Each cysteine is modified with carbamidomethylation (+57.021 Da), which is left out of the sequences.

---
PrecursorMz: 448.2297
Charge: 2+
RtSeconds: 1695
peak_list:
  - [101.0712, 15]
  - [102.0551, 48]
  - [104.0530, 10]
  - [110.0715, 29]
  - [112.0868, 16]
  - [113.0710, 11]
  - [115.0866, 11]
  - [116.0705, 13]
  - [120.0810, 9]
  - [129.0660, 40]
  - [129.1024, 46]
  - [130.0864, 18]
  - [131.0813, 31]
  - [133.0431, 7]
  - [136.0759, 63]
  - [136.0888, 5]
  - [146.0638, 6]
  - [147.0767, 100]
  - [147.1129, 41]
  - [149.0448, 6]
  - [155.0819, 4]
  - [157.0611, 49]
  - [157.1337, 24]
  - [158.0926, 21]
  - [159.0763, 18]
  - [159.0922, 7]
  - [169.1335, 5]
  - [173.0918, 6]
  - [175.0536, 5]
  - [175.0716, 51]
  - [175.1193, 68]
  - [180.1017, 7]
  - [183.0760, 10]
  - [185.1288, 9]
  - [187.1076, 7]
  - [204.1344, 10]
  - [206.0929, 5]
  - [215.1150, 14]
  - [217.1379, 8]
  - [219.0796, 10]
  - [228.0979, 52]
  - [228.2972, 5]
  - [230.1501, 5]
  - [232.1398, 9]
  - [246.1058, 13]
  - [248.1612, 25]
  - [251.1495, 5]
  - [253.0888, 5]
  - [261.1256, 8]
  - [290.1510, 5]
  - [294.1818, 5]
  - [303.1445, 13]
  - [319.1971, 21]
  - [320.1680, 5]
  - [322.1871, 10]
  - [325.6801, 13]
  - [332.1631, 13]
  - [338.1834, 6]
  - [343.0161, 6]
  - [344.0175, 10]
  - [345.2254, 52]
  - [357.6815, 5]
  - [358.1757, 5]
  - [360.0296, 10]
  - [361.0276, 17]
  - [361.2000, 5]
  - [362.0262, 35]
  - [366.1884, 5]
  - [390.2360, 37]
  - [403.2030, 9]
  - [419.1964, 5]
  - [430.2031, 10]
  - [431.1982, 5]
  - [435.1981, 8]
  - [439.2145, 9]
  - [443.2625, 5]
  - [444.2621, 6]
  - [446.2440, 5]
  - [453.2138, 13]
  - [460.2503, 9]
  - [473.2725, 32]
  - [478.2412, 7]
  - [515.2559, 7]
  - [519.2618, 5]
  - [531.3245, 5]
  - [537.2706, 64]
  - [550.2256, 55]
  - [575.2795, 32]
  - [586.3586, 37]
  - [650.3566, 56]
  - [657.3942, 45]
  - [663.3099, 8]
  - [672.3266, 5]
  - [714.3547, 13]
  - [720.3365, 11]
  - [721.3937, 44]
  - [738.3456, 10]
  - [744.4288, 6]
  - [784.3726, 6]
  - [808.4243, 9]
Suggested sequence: SSALM[+15.9949]AATK
Conf.: 99%
Molecular formula: C36H66N10O14S; Precursor error: -3.6 ppm; Matched intensity: 45%; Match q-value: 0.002; Precursor neutral mass: 894.445 Da
Fragment annotation: 104.0530 [imm. M], 129.1024 [y1-H2O], 130.0864 [y1-NH3], 147.0767 [a2], 147.1129 [y1], 157.0611 [b2-H2O], 175.0716 [b2], 187.1076 [y4-NH3++], 228.0979 [b3-H2O], 230.1501 [y2-H2O], 246.1058 [b3], 248.1612 [y2], 319.1971 [y3], 325.6801 [y6++], 332.1631 [internal ALM[+15.9949]], 361.2000 [y7++], 390.2360 [y4], 403.2030 [internal ALM[+15.9949]A], 419.1964 [internal SALM[+15.9949]], 473.2725 [y5-CH4SO], 519.2618 [y5-H2O], 537.2706 [y5], 586.3586 [y6-CH4SO], 650.3566 [y6], 657.3942 [y7-CH4SO], 721.3937 [y7], 744.4288 [y8-CH4SO], 808.4243 [y8]

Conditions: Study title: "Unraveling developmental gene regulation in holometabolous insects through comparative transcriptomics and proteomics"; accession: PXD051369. The origin of the sample is Bombyx mori. Conditions of this sample: material: whole animal; time: egg, freshly laid (white); stage: egg. Enzyme used for proteolysis: trypsin. The fragmentation method was HCD, and the measurements were made on Orbitrap Exploris 480.